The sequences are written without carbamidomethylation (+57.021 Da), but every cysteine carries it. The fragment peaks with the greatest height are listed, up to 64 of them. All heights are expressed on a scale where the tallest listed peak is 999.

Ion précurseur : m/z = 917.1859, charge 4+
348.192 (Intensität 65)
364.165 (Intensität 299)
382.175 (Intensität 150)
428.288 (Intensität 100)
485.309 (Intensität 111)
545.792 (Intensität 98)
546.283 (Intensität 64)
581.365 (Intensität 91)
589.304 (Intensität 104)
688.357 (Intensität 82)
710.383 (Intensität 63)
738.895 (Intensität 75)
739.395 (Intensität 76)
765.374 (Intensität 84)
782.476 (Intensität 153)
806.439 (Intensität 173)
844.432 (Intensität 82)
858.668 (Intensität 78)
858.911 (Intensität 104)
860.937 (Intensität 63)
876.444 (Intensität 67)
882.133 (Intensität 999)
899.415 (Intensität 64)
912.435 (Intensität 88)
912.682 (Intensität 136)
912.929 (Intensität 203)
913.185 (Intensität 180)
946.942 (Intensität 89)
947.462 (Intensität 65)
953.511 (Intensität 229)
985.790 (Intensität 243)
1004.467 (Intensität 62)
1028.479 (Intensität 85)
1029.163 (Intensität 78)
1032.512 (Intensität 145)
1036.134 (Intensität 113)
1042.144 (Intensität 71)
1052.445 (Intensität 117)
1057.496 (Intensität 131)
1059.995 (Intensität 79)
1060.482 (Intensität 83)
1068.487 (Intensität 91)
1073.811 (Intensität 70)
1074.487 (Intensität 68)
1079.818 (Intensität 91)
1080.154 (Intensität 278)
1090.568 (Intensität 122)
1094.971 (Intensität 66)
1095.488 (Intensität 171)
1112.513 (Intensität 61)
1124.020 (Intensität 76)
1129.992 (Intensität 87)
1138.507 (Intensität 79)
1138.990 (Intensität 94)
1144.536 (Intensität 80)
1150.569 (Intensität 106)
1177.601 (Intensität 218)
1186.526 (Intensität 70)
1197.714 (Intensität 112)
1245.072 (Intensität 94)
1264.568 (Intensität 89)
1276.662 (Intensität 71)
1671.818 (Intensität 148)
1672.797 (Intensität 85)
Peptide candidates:
#1 FSFLSKPVDENHQQDGDEDSLVSHFYTNPIAK selected as M+1 | probable
Mods: none | Chemical formula: C163H238N42O55 | Calculated mass: 3663.7118 Da | Protein: Nuclear pore complex protein Nup98-Nup96 (NUP98, P52948) | Residues: 634-665 | Species: Homo sapiens | Stretches of unproven order: F1-F3, P7-E10, N11-Q13, G16-D17, E18-D19, Y26-N28, P29-K32
Explained peaks:
int SFL: 348.192
b3-H2O: 364.165
b3: 382.175
y4: 428.288
y9++: 545.792
y10++: 589.304
b6: 710.383
y13++: 738.895
y13++ iso1: 739.395
b13++: 765.374
y7: 806.439
y15++: 860.937
prec-H2O++++: 912.435
prec-NH3++++: 912.682
prec-NH3++++ iso1: 912.929
prec-NH3++++ iso2: 913.185
y17++: 946.942
y8: 953.511
y26+++: 985.790
y18++: 1004.467
y27+++: 1028.479
y28+++: 1057.496
y19-NH3++: 1059.995
y19++: 1068.487
b28+++: 1079.818
b28+++ iso1: 1080.154
y9: 1090.568
b19++: 1094.971
y20-NH3++: 1124.020
b20-NH3++: 1129.992
b20++: 1138.507
b10: 1150.569
y10: 1177.601
b21-NH3++: 1186.526
y11: 1276.662

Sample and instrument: The sample is from Homo sapiens. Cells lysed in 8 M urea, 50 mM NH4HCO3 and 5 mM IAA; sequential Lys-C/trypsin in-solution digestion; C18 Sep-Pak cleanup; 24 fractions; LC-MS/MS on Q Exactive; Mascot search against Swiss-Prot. The sample: run type: fraction series; strain: Hep3B; material: cells; health: hepatocellular carcinoma; method: Q Exactive, data-dependent LC-MS/MS; fraction: fraction 11. Fragment ions were generated by HCD.